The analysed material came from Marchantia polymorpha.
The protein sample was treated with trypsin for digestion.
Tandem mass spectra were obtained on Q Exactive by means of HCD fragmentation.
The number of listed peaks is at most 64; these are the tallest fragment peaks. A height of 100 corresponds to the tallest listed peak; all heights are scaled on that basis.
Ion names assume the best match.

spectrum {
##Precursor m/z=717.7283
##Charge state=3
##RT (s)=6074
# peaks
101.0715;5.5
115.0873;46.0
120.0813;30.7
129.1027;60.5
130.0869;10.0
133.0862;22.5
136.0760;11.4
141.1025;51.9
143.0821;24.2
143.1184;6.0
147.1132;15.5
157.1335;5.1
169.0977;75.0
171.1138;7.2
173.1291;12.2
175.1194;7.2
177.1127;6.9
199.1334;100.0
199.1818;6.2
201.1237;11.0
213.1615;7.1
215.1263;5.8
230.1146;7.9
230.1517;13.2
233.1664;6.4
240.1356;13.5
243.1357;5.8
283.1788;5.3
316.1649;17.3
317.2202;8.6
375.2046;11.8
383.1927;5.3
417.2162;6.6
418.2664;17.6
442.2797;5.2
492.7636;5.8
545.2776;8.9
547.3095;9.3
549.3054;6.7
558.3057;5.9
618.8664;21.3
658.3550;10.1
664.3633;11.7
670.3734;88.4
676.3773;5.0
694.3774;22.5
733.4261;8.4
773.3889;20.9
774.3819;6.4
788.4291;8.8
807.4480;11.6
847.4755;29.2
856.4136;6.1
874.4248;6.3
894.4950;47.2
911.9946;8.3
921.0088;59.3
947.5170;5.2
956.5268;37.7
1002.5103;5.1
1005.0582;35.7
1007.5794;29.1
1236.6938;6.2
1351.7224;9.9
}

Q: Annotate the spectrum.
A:
- y1 +K, 147.1132
- y3 +GI, 317.2202
- y4 +T, 418.2664
- y5 +E, 547.3095
- y6 +F, 694.3774
- y8 +SI, 894.4950
- y9 +L, 1007.5794
- y11++ +TK, 618.8664
- y12++ +D, 676.3773
- y15++ +TQL, 847.4755
- y16++ +F, 921.0088
- y17++ +A, 956.5268
- y18++ +P, 1005.0582
- y18+++, 670.3734
- b2 +AA, 143.0821
- b3 +P, 240.1356
- y1-H2O, 129.1027
- y1-NH3, 130.0869
- y4-NH3++, 201.1237
- y14-NH3++, 788.4291
- y16-H2O++, 911.9946
- y17-H2O++, 947.5170
- a2, 115.0873
- int AP-CO, 141.1025
- int GI-CO, 143.1184
- int AP, 169.0977
- int GI, 171.1138
- int TQ, 230.1146
- int TK, 230.1517
- int PAF, 316.1649
- int PAFT, 417.2162
- int PAFTQL, 658.3550
- imm. Q, 101.0715
- imm. F, 120.0813

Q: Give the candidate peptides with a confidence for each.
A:
#1 AAPAFTQLDTKLSIFETGIK - 0.99